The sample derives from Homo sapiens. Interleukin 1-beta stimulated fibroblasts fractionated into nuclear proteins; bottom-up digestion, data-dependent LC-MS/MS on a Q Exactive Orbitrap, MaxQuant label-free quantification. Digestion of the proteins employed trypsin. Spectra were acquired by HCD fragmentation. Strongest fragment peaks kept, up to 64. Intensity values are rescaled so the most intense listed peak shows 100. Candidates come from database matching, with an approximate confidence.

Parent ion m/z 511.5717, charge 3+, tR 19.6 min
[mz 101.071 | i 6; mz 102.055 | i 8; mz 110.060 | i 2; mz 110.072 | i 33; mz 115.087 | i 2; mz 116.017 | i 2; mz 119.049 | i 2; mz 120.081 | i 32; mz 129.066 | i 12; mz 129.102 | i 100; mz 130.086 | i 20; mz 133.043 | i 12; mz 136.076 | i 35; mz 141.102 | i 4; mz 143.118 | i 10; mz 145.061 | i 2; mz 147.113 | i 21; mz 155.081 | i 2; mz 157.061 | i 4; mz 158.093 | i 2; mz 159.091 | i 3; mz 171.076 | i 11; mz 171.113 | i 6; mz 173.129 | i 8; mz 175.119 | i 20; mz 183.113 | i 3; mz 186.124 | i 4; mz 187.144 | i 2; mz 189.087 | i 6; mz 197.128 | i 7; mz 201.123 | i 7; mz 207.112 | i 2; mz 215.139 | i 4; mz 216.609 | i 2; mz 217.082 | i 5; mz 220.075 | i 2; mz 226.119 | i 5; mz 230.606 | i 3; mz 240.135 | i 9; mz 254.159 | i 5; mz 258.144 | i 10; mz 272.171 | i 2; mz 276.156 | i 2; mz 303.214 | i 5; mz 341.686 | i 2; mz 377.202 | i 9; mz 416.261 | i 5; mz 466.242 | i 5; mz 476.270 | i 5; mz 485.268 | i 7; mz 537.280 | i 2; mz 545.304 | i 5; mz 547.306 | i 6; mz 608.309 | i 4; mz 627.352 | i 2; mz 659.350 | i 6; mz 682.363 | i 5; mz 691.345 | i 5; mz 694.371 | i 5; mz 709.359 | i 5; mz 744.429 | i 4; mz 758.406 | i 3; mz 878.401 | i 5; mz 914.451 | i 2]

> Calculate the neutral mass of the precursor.
1531.693 Da, where the mass equals 3 times (m/z − 1.00728).

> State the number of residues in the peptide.
Peptide length = 13 residues.

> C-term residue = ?
K, lysine.

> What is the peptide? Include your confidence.
C[Carbamidomethyl]SNEKGYFAVTEK
Estimated confidence: 99%

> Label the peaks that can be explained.
m/z 102.055: immonium E
m/z 120.081: immonium F
m/z 129.102: y1-H2O
m/z 130.086: y1-NH3
m/z 133.043: a1
m/z 136.076: immonium Y
m/z 147.113: y1
m/z 220.075: a2
m/z 258.144: y2-H2O
m/z 276.156: y2
m/z 377.202: y3
m/z 476.270: y4
m/z 547.306: y5
m/z 694.371: y6
m/z 914.451: y8

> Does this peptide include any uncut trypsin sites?
Total missed: 1 (after K5).